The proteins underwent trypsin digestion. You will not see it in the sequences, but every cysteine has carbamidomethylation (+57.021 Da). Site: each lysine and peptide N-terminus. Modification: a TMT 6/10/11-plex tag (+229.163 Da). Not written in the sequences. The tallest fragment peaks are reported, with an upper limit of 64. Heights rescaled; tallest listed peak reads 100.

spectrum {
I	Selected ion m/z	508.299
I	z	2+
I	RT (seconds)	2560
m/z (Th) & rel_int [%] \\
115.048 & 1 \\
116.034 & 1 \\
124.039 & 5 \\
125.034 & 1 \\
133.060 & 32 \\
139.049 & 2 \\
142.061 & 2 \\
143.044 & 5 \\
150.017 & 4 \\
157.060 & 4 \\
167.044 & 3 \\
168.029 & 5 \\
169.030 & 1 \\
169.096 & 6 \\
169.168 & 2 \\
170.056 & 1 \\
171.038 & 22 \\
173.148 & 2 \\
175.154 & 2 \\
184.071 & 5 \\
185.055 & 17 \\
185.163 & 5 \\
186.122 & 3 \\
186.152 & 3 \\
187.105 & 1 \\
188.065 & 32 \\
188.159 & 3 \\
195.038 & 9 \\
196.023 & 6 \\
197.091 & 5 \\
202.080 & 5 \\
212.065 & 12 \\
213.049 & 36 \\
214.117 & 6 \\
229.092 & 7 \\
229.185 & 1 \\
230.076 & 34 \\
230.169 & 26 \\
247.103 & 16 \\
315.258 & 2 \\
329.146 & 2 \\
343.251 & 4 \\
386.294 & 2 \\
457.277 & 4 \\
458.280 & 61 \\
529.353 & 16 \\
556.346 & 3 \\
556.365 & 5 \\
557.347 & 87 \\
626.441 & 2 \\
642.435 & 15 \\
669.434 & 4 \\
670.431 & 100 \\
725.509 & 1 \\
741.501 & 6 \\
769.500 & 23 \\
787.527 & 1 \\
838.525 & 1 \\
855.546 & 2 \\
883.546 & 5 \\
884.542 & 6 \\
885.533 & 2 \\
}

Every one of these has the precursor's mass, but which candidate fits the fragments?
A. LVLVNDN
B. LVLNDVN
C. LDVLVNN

Answer: C (LDVLVNN). Matched b and y ions stand at 3 for A, 3 for B and 8 for C.

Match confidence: 99%
Interpreted peaks:
670.431,b4
557.347,b3
458.280,b2
230.076,y2-NH3
133.060,y1
230.169,tag ion
769.500,b5
247.103,y2
529.353,a3
642.435,a4
229.092,y2-H2O
741.501,a5
214.117,VN internal
883.546,b6
343.251,b1
186.122,VN-CO internal
855.546,a6
315.258,a1
329.146,y3-NH3
116.034,y1-NH3
115.048,y1-H2O